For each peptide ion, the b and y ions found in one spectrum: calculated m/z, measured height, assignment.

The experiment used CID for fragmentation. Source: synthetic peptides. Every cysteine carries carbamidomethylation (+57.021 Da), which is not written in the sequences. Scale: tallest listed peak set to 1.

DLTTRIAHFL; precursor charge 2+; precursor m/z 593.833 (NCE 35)
<pre>
229.118/0.02 = b2
279.170/0.15 = y2
294.161/0.01 = b5(2+)
330.166/0.01 = b3
350.703/0.01 = b6(2+)
378.729/0.01 = y6(2+)
386.222/0.01 = b7(2+)
416.229/0.15 = y3
429.253/0.01 = y7(2+)
454.751/0.97 = b8(2+)
479.777/0.13 = y8(2+)
487.266/0.05 = y4
528.285/1.00 = b9(2+)
536.319/0.21 = y9(2+)
587.315/0.03 = b5
600.350/0.02 = y5
700.399/0.09 = b6
756.452/0.03 = y6
771.436/0.48 = b7
857.499/0.05 = y7
908.495/0.47 = b8
958.547/0.09 = y8
1055.563/0.01 = b9
1071.631/0.01 = y9
</pre>

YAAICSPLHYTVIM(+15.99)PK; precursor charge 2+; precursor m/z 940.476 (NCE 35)
<pre>
306.145/0.14 = b3
391.201/0.32 = y3
419.229/0.06 = b4
502.765/0.02 = y8(2+)
504.285/0.14 = y4
507.247/0.02 = b9(2+)
559.307/0.01 = y9(2+)
579.260/0.05 = b5
603.353/0.11 = y5
607.834/0.04 = y10(2+)
639.303/0.03 = b11(2+)
651.350/0.09 = y11(2+)
666.292/0.06 = b6
704.401/0.22 = y6
731.365/0.49 = y12(2+)
745.379/0.02 = b13(2+)
763.344/0.02 = b7
787.907/0.56 = y13(2+)
823.426/0.90 = y14(2+)
858.944/0.08 = y15(2+)
867.423/0.36 = b15(2+)
867.464/0.36 = y7
876.428/0.07 = b8
1004.523/0.29 = y8
1013.487/0.33 = b9
1117.607/0.05 = y9
1176.551/0.21 = b10
1214.660/1.00 = y10
1277.598/0.10 = b11
1301.692/0.63 = y11
1376.667/0.23 = b12
1461.723/0.71 = y12
1489.751/0.51 = b13
1574.807/0.05 = y13
1636.786/0.65 = b14
1645.844/0.02 = y14
</pre>

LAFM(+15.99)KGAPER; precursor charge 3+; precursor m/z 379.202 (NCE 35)
<pre>
175.119/0.02 = y1
185.128/0.16 = b2
201.111/0.08 = y3(2+)
236.629/0.01 = y4(2+)
265.140/0.01 = y5(2+)
304.162/0.02 = y2
304.167/0.02 = b5(2+)
329.188/0.01 = y6(2+)
332.197/0.01 = b3
332.678/0.01 = b6(2+)
368.197/0.13 = b7(2+)
401.214/0.16 = y3
402.705/0.07 = y7(2+)
416.723/0.01 = b8(2+)
472.251/0.01 = y4
476.239/1.00 = y8(2+)
479.232/0.01 = b4
481.244/0.01 = b9(2+)
511.758/0.41 = y9(2+)
529.273/0.04 = y5
607.327/0.01 = b5
657.368/0.01 = y6
664.349/0.01 = b6
735.386/0.02 = b7
804.403/0.01 = y7
</pre>

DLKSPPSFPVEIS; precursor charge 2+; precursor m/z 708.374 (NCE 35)
<pre>
219.134/0.04 = y2
229.118/0.01 = b2
348.177/0.03 = y3
357.213/0.09 = b3
363.195/0.01 = b7(2+)
444.245/0.16 = b4
447.245/0.01 = y4
485.256/0.04 = b9(2+)
534.790/0.03 = b10(2+)
541.298/0.08 = b5
544.298/0.63 = y5
594.319/0.17 = y11(2+)
599.311/0.29 = b11(2+)
638.351/0.06 = b6
650.861/0.04 = y12(2+)
655.853/1.00 = b12(2+)
691.366/0.16 = y6
725.383/0.08 = b7
778.398/0.02 = y7
872.451/0.71 = b8
875.451/0.09 = y8
969.504/0.05 = b9
972.504/0.25 = y9
1059.536/0.41 = y10
1068.572/0.14 = b10
1187.631/0.05 = y11
1197.615/0.22 = b11
1300.715/0.01 = y12
1310.699/0.01 = b12
</pre>

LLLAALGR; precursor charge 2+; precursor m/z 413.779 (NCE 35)
<pre>
175.119/0.02 = y1
227.175/0.48 = b2
232.140/0.09 = y2
244.153/0.01 = y5(2+)
300.695/0.09 = y6(2+)
340.259/0.18 = b3
345.224/0.11 = y3
357.237/0.01 = y7(2+)
416.262/0.01 = y4
482.334/0.08 = b5
487.299/0.33 = y5
595.418/0.07 = b6
600.383/1.00 = y6
652.439/0.01 = b7
713.467/0.02 = y7
</pre>

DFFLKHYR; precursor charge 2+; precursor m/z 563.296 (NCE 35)
<pre>
175.119/0.04 = y1
263.103/0.16 = b2
302.172/0.02 = y4(2+)
338.182/0.15 = y2
358.714/0.05 = y5(2+)
410.171/0.33 = b3
432.248/0.49 = y6(2+)
475.241/0.69 = y3
476.240/0.14 = b7(2+)
505.782/1.00 = y7(2+)
523.255/0.12 = b4
603.336/0.43 = y4
651.350/0.01 = b5
716.420/0.30 = y5
788.409/0.01 = b6
863.489/0.15 = y6
951.472/0.05 = b7
</pre>

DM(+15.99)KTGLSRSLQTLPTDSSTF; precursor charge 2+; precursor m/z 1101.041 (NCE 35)
<pre>
354.166/0.01 = y3
391.165/0.01 = b3
441.198/0.01 = y4
492.212/0.01 = b4
549.234/0.01 = b5
553.287/0.08 = b10(2+)
556.225/0.01 = y5
617.316/0.01 = b11(2+)
657.273/0.01 = y6
662.318/0.01 = b6
667.840/0.02 = b12(2+)
724.382/0.04 = b13(2+)
749.350/0.01 = b7
754.325/1.00 = y7
770.386/0.01 = y14(2+)
772.909/0.01 = b14(2+)
823.433/0.05 = b15(2+)
826.928/0.01 = y15(2+)
855.439/0.01 = y16(2+)
867.409/0.16 = y8
880.946/0.42 = b16(2+)
905.451/0.03 = b8
967.978/0.02 = b18(2+)
968.457/0.12 = y9
970.010/0.07 = y18(2+)
992.483/0.03 = b9
1105.567/0.03 = b10
1209.600/0.01 = y11
1233.626/0.13 = b11
1296.632/0.01 = y12
1334.673/0.10 = b12
1447.757/0.87 = b13
1452.733/0.03 = y13
1539.765/0.05 = y14
1544.810/0.01 = b14
1645.858/0.01 = b15
1652.849/0.01 = y15
1709.870/0.03 = y16
1760.885/0.01 = b16
1810.918/0.03 = y17
1847.917/0.01 = b17
1939.013/0.01 = y18
</pre>

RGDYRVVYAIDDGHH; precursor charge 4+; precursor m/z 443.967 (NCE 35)
<pre>
147.071/0.01 = y2(2+)
156.077/0.02 = y1
175.582/0.01 = y3(2+)
214.130/0.01 = b2
216.779/0.01 = b5(3+)
233.096/0.04 = y4(2+)
249.801/0.01 = b6(3+)
255.449/0.01 = y7(3+)
282.824/0.01 = b7(3+)
290.609/0.11 = y5(2+)
293.136/0.01 = y2
324.664/0.01 = b5(2+)
329.157/0.35 = b3
337.179/0.01 = b8(3+)
347.151/0.07 = y6(2+)
350.157/0.04 = y3
360.858/0.01 = b9(3+)
374.198/0.01 = b6(2+)
375.849/0.01 = y10(3+)
382.670/0.01 = y7(2+)
398.552/0.01 = b10(3+)
423.733/0.04 = b7(2+)
427.883/0.01 = y11(3+)
464.201/0.01 = y8(2+)
465.184/0.10 = y4
475.237/0.01 = b12(3+)
482.237/1.00 = y12(3+)
492.220/0.01 = b4
494.244/0.01 = b13(3+)
505.264/0.19 = b8(2+)
513.736/0.01 = y9(2+)
520.579/0.01 = y13(3+)
539.587/0.01 = y14(3+)
539.930/0.03 = b14(3+)
540.783/0.84 = b9(2+)
563.270/0.02 = y10(2+)
580.211/0.40 = y5
597.325/0.15 = b10(2+)
641.320/0.01 = y11(2+)
648.321/0.01 = b5
654.838/0.10 = b11(2+)
693.295/0.02 = y6
712.352/0.02 = b12(2+)
740.863/0.01 = b13(2+)
747.390/0.01 = b6
764.332/0.01 = y7
846.458/0.01 = b7
927.396/0.01 = y8
1080.558/0.01 = b9
</pre>

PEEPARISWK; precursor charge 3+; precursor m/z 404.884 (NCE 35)
<pre>
147.113/0.07 = y1
167.100/0.01 = y2(2+)
210.616/0.01 = y3(2+)
227.103/0.38 = b2
267.158/0.01 = y4(2+)
333.192/0.04 = y2
340.672/0.11 = b6(2+)
345.208/0.01 = y5(2+)
356.145/0.31 = b3
380.727/0.02 = y6(2+)
397.214/0.05 = b7(2+)
420.224/0.10 = y3
429.253/0.97 = y7(2+)
440.730/0.14 = b8(2+)
453.198/0.02 = b4
493.775/0.78 = y8(2+)
524.235/0.07 = b5
533.308/0.20 = y4
533.769/0.20 = b9(2+)
558.296/1.00 = y9(2+)
680.336/0.02 = b6
689.409/0.01 = y5
760.446/0.01 = y6
793.420/0.01 = b7
857.499/0.06 = y7
880.452/0.05 = b8
986.542/0.01 = y8
</pre>

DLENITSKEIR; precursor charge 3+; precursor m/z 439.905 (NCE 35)
<pre>
175.119/0.01 = y1
209.126/0.01 = y3(2+)
229.118/0.11 = b2
273.174/0.01 = y4(2+)
288.203/0.02 = y2
316.690/0.02 = y5(2+)
358.161/0.02 = b3
367.214/0.03 = y6(2+)
417.246/0.01 = y3
423.756/0.01 = y7(2+)
472.204/0.01 = b4
480.777/0.14 = y8(2+)
515.756/0.01 = b9(2+)
545.299/1.00 = y9(2+)
545.341/1.00 = y4
572.298/0.01 = b10(2+)
585.288/0.01 = b5
601.841/0.01 = y10(2+)
632.373/0.01 = y5
686.336/0.01 = b6
733.420/0.01 = y6
773.368/0.01 = b7
846.504/0.01 = y7
901.463/0.01 = b8
1030.505/0.01 = b9
</pre>

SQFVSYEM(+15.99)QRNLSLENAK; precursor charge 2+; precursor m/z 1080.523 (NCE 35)
<pre>
332.193/0.29 = y3
363.166/0.22 = b3
461.235/0.41 = y4
462.235/0.20 = b4
549.267/0.09 = b5
574.320/0.37 = y5
636.788/0.02 = b10(2+)
660.340/0.09 = y11(2+)
661.352/0.75 = y6
693.809/0.04 = b11(2+)
712.330/0.08 = b6
750.351/0.10 = b12(2+)
774.436/0.37 = y7
793.867/0.09 = b13(2+)
806.393/0.32 = y13(2+)
841.373/0.36 = b7
849.909/0.54 = y14(2+)
850.409/0.54 = b14(2+)
888.479/0.37 = y8
899.444/0.36 = y15(2+)
914.930/0.14 = b15(2+)
971.952/0.16 = b16(2+)
972.978/0.50 = y16(2+)
988.408/0.12 = b8
1007.470/0.98 = b17(2+)
1044.580/0.54 = y9
1116.467/0.04 = b9
1172.638/0.23 = y10
1272.568/0.32 = b10
1319.674/0.37 = y11
1386.611/0.29 = b11
1448.716/0.24 = y12
1499.695/1.00 = b12
1586.727/0.48 = b13
1611.780/0.16 = y13
1698.812/0.40 = y14
1699.811/0.81 = b14
1797.880/0.08 = y15
1828.853/0.74 = b15
1942.896/0.12 = b16
1944.948/0.01 = y16
</pre>

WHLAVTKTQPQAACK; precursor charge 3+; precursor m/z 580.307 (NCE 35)
<pre>
225.112/0.01 = y4(2+)
289.142/0.01 = y5(2+)
304.171/0.01 = b5(2+)
307.143/0.06 = y2
324.146/0.31 = b2
337.668/0.03 = y6(2+)
378.181/0.01 = y3
401.697/0.01 = y7(2+)
418.742/0.01 = b7(2+)
437.230/0.11 = b3
449.218/0.01 = y4
452.221/0.02 = y8(2+)
469.266/0.01 = b8(2+)
508.267/0.03 = b4
516.269/0.04 = y9(2+)
533.296/0.05 = b9(2+)
566.793/0.07 = y10(2+)
577.276/0.01 = y5
607.335/0.04 = b5
616.327/0.10 = y11(2+)
651.845/0.35 = y12(2+)
674.329/0.16 = y6
681.370/0.01 = b12(2+)
708.383/1.00 = b6
708.387/1.00 = y13(2+)
716.888/0.01 = b13(2+)
776.917/0.07 = y14(2+)
796.904/0.02 = b14(2+)
802.388/0.02 = y7
836.478/0.02 = b7
903.435/0.04 = y8
937.525/0.01 = b8
1031.530/0.01 = y9
1065.584/0.01 = b9
1132.578/0.01 = y10
1162.637/0.01 = b10
1231.646/0.01 = y11
1302.683/0.01 = y12
</pre>

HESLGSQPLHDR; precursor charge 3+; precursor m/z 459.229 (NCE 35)
<pre>
175.119/0.06 = y1
214.106/0.04 = y3(2+)
234.116/0.01 = b4(2+)
262.627/0.02 = b5(2+)
267.109/0.12 = b2
270.648/0.01 = y4(2+)
290.146/0.05 = y2
306.143/0.22 = b6(2+)
319.174/0.62 = y5(2+)
354.141/0.02 = b3
370.172/0.03 = b7(2+)
383.204/0.01 = y6(2+)
418.698/0.06 = b8(2+)
427.205/0.30 = y3
467.225/0.08 = b4
475.241/0.01 = b9(2+)
511.773/0.03 = y9(2+)
524.246/0.27 = b5
540.289/0.11 = y4
543.770/0.02 = b10(2+)
555.289/0.18 = y10(2+)
601.283/0.12 = b11(2+)
611.278/0.22 = b6
619.810/0.24 = y11(2+)
637.342/1.00 = y5
739.337/0.28 = b7
765.400/0.01 = y6
836.390/0.01 = b8
852.432/0.01 = y7
909.454/0.01 = y8
949.474/0.01 = b9
1022.538/0.01 = y9
</pre>

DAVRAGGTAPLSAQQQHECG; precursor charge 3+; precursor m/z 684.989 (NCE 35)
<pre>
221.624/0.01 = b4(2+)
236.070/0.11 = y2
251.589/0.01 = y4(2+)
257.143/0.02 = b5(2+)
286.140/0.02 = b3
315.619/0.01 = y5(2+)
365.113/0.04 = y3
379.648/0.03 = y6(2+)
400.206/0.10 = b9(2+)
442.241/0.03 = b4
443.677/0.05 = y7(2+)
448.733/0.17 = b10(2+)
479.196/0.09 = y8(2+)
502.171/0.30 = y4
505.275/0.26 = b11(2+)
513.278/0.02 = b5
522.712/0.16 = y9(2+)
548.791/0.23 = b12(2+)
570.299/0.06 = b6
579.254/0.01 = y10(2+)
584.309/0.21 = b13(2+)
627.321/0.04 = b7
627.780/0.62 = y11(2+)
630.230/0.40 = y5
648.339/0.38 = b14(2+)
663.299/0.06 = y12(2+)
712.368/0.36 = b15(2+)
713.823/0.05 = y13(2+)
728.369/0.09 = b8
742.333/0.03 = y14(2+)
758.289/0.32 = y6
776.397/0.56 = b16(2+)
799.406/0.69 = b9
806.363/0.01 = y16(2+)
844.927/0.36 = b17(2+)
884.413/0.02 = y17(2+)
886.347/0.27 = y7
896.458/0.01 = b10
909.448/1.00 = b18(2+)
933.947/0.01 = y18(2+)
957.384/0.14 = y8
969.466/0.03 = y19(2+)
989.463/0.01 = b19(2+)
1009.543/0.18 = b11
1044.416/0.17 = y9
1096.575/0.06 = b12
1157.500/0.01 = y10
1167.612/0.08 = b13
1254.553/0.04 = y11
1295.670/0.04 = b14
1325.590/0.01 = y12
</pre>